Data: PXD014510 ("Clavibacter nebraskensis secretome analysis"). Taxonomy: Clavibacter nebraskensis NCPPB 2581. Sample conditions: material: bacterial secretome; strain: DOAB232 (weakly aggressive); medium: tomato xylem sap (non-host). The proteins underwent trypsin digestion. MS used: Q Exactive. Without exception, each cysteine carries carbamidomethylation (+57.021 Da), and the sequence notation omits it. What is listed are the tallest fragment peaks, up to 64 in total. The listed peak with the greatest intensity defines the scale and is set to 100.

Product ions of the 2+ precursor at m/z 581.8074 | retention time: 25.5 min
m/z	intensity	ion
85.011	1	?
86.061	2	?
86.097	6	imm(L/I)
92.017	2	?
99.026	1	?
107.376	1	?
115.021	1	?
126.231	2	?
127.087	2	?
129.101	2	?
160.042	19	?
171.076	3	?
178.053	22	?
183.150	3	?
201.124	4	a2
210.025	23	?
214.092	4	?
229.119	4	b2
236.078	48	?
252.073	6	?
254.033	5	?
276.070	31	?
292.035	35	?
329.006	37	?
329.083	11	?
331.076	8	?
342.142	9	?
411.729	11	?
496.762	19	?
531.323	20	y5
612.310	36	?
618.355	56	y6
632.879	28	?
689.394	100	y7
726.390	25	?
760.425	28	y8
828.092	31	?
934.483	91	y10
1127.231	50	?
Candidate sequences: {"IDSSAASATALR": 0.90}
Modified residues: none | Calculated monoisotopic mass: 1161.5990 Da | Cleavages seen: 5 of 11 | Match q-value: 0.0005 | Protein match: Endoglucanase, glycosyl hydrolase family 26 (CMN_02651, A0AAI8ZKE7) | Taxon: Clavibacter nebraskensis | Neutral mass: 1161.600 Da | Order not shown by the fragments: I1-D2, A8-R12